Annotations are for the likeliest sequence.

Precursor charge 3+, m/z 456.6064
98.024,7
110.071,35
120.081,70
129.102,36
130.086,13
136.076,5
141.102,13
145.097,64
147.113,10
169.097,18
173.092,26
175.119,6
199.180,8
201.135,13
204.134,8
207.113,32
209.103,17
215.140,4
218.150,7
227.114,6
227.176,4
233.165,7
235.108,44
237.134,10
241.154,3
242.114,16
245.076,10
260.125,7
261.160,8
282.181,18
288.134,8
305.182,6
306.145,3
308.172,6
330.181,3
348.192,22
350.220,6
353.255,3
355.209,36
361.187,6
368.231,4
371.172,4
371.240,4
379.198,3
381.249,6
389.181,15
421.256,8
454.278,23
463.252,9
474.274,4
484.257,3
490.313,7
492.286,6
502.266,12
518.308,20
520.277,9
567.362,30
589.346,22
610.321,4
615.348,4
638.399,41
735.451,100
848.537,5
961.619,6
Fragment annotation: {"110.071": "H immonium", "120.081": "F immonium", "129.102": "y1-18", "130.086": "y1-17", "141.102": "int(PA-28)", "145.097": "a2", "147.113": "y1", "169.097": "int(PA)", "173.092": "b2", "199.180": "int(LL-28)", "207.113": "int(SF-28)", "209.103": "int(HA)", "218.150": "y2", "227.176": "int(LL)", "233.165": "int(FL-28)", "235.108": "int(SF)", "237.134": "int(VH)", "242.114": "b3-18", "260.125": "b3", "261.160": "int(FL)", "282.181": "int(LPA)", "288.134": "int(ASF-18)", "306.145": "int(ASF)", "308.172": "int(VHA)", "330.181": "int(SFL-18)", "348.192": "int(SFL)", "350.220": "int(IVH)", "355.209": "y3", "368.231": "y7^2+", "381.249": "int(PAIV)", "389.181": "b4-18", "421.256": "int(AIVH)", "454.278": "y4", "492.286": "a5", "502.266": "b5-18", "518.308": "int(PAIVH)", "520.277": "b5", "567.362": "y5", "589.346": "int(PAIVHA)", "615.348": "b6-18", "638.399": "y6", "735.451": "y7", "848.537": "y8", "961.619": "y9"}
Possible peptides: {"TASFLLPAIVHAK": "confident, 99%"}
Modified residues: none
Monoisotopic mass: 1366.7973 Da
Intensity explained: 88%
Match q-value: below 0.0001

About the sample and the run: Taxonomy: Schistosoma mansoni. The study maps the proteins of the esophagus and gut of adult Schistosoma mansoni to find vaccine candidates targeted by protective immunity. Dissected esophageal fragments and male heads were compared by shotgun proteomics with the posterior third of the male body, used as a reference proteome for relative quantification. Experimental condition: material: esophageal fragment; time: adult, 45 days after mouse infection. Enzyme: trypsin.